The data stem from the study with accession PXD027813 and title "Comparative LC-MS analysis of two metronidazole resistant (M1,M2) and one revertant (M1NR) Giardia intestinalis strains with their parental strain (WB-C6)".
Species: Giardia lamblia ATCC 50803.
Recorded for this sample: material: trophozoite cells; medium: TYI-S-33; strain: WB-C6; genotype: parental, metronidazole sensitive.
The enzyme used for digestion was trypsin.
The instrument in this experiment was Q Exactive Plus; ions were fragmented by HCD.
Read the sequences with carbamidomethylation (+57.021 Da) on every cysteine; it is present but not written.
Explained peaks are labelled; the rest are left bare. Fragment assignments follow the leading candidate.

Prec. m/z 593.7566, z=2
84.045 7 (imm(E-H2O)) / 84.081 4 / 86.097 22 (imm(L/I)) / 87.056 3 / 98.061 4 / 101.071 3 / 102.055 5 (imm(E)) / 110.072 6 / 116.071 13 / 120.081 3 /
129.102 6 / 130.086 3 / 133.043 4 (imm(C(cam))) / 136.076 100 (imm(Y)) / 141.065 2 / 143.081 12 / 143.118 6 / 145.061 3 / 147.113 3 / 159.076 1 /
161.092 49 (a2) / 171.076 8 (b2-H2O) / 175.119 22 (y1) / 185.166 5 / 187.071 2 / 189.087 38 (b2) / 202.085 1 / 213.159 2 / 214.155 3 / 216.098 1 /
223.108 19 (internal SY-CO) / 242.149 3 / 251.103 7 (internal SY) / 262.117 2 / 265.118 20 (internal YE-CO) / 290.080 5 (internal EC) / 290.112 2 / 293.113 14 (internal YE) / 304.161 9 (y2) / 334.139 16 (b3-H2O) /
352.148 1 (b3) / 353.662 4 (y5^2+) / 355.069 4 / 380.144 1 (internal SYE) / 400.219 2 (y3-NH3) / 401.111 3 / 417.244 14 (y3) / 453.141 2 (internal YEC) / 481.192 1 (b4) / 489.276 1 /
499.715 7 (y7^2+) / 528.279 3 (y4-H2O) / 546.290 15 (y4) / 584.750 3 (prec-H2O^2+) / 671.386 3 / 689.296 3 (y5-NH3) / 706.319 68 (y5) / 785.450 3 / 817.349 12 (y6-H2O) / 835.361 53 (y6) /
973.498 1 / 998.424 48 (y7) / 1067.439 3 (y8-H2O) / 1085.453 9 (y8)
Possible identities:
#1 TSYECELER (secure)
Molecular formula: C48H75N13O20S; Precursor error: +1.2 ppm; Share of listed intensity explained: 84%; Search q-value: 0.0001; Source protein: Ankyrin repeat protein 1 (GL50803_009030, A8BXV9); Location: 239-247; Order not shown by the fragments: none